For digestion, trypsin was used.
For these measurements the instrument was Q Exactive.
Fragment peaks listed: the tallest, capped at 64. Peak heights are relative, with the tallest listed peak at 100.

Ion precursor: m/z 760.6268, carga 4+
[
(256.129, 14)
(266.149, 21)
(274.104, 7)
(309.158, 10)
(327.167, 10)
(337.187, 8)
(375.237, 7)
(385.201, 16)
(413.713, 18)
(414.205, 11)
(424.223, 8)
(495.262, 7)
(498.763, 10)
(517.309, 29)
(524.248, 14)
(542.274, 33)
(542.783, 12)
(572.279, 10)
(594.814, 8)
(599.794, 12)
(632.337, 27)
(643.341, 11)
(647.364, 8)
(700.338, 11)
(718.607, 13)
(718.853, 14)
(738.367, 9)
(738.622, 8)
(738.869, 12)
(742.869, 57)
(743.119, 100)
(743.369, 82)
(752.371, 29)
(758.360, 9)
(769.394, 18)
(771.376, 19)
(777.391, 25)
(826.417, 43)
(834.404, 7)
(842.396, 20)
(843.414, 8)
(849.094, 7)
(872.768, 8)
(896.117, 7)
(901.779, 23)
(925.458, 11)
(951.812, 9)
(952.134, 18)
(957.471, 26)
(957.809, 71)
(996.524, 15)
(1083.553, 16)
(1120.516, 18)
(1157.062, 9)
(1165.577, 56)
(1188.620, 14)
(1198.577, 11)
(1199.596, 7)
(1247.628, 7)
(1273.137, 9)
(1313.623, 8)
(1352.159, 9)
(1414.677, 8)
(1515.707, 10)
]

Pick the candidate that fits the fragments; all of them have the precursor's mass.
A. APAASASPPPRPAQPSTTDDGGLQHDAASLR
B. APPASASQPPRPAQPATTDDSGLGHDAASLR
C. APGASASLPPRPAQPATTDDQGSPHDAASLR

Candidate B, APPASASQPPRPAQPATTDDSGLGHDAASLR. The b and y ion matches total 6 for A, 31 for B and 7 for C.

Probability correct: 0.99
Matched peaks: internal PAS (256.129), b3 (266.149), internal PASA (327.167), b4 (337.187), y3 (375.237), y7²⁺ (385.201), y8²⁺ (413.713), b5 (424.223), b6 (495.262), y10²⁺ (498.763), y5 (517.309), y11²⁺ (542.274), y12²⁺ (599.794), y6 (632.337), internal PPRPAQ (647.364), y29⁴⁺ (718.607), y29⁴⁺ M+1 (718.853), y30⁴⁺ (742.869), y30⁴⁺ M+1 (743.119), y30⁴⁺ M+2 (743.369), y7-NH3 (752.371), y15²⁺ (758.360), y7 (769.394), y23³⁺ (777.391), y8 (826.417), y17²⁺ (842.396), y25³⁺ (849.094), y26³⁺ (872.768), y27³⁺ (901.779), y28³⁺ (925.458), y29³⁺ (957.809), y10 (996.524), y11 (1083.553), y23-NH3²⁺ (1157.062), y23²⁺ (1165.577), y12 (1198.577), y25²⁺ (1273.137), y13 (1313.623), y27²⁺ (1352.159), y14 (1414.677), y15 (1515.707)